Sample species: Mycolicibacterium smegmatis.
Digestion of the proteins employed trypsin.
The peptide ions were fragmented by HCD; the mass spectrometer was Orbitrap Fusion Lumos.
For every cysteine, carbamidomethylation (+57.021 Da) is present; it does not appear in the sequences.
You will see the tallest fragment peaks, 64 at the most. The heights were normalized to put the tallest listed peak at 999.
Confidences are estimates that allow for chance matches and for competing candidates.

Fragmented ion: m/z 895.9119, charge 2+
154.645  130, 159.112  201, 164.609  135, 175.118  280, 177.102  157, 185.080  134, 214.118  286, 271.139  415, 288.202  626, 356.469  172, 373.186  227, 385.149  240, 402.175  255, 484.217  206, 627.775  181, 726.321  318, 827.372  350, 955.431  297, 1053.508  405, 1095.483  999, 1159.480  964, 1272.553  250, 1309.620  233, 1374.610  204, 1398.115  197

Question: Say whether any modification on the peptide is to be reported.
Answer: Yep: oxidation on M8.

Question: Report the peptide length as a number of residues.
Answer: A total of 15 residues.

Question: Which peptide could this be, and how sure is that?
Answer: VNGFTIGM[+15.9949]QTCYDLR (confidence 0.99)

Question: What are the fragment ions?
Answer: 175.118 y1, 214.118 b2, 271.139 b3, 288.202 y2, 627.775 y10-H2O(2+), 726.321 y5, 827.372 y6, 955.431 y7, 1095.483 y9-CH4SO, 1159.480 y9, 1309.620 y11-CH4SO